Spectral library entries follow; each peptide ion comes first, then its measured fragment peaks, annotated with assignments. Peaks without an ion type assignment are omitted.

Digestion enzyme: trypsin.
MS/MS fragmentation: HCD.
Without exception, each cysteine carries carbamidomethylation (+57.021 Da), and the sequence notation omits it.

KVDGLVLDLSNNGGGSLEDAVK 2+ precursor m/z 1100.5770
* 147.1125 = 30 (y1)
* 200.1752 = 8 (a2)
* 246.1815 = 16 (y2)
* 272.1237 = 7 (internal VDG)
* 286.1399 = 33 (internal DGL)
* 317.2191 = 29 (y3)
* 343.1976 = 48 (b3)
* 385.2083 = 45 (internal VDGL)
* 432.2469 = 38 (y4)
* 485.3088 = 33 (a5)
* 513.3008 = 52 (b5)
* 561.2874 = 37 (y5)
* 584.3779 = 37 (a6)
* 612.3724 = 71 (b6)
* 725.4560 = 62 (b7)
* 818.4253 = 11 (y8)
* 840.4795 = 82 (b8)
* 932.4685 = 44 (y10)
* 953.5773 = 32 (b9)
* 977.9921 = 11 (b20++)
* 1040.5991 = 14 (b10)
* 1046.5155 = 31 (y11)
* 1092.0707 = 57 (precursor-NH3++)
* 1160.5555 = 37 (y12)
* 1247.5940 = 76 (y13)
* 1360.6674 = 85 (y14)
* 1475.6906 = 74 (y15)
* 1526.7712 = 13 (b16)
* 1588.7784 = 100 (y16)
* 1687.8635 = 61 (y17)
* 1857.9536 = 29 (y19)
* 2055.0137 = 15 (y21-NH3)
Est. probability: 0.99

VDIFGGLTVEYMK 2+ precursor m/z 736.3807
* 143.1176 = 11 (internal GL-CO)
* 147.1128 = 18 (y1)
* 171.1125 = 20 (internal GL)
* 187.1078 = 26 (a2)
* 201.1231 = 39 (internal TV)
* 215.1022 = 50 (b2)
* 229.1179 = 16 (internal DI)
* 233.1650 = 17 (internal IF-CO)
* 261.1606 = 8 (internal IF)
* 262.1190 = 8 (internal FGG)
* 278.1522 = 13 (y2)
* 293.1129 = 9 (internal EY)
* 300.1924 = 7 (a3)
* 328.1868 = 31 (b3)
* 330.1638 = 16 (internal TVE)
* 441.2163 = 27 (y3)
* 552.2485 = 8 (y4-H2O)
* 570.2605 = 29 (y4)
* 669.3312 = 14 (y5)
* 770.3759 = 33 (y6)
* 883.4598 = 10 (y7)
* 940.4833 = 24 (y8)
* 997.5017 = 100 (y9)
* 1144.5703 = 68 (y10)
* 1257.6531 = 9 (y11)
Est. probability: 0.99

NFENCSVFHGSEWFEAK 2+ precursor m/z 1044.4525
* 147.1120 = 27 (y1)
* 218.1490 = 93 (y2)
* 234.1232 = 100 (a2)
* 262.1181 = 46 (b2)
* 329.1832 = 26 (y3-H2O)
* 391.1609 = 32 (b3)
* 953.4370 = 87 (y8)
* 1090.4957 = 49 (y9)
* 1237.5553 = 95 (y10)
Est. probability: 0.99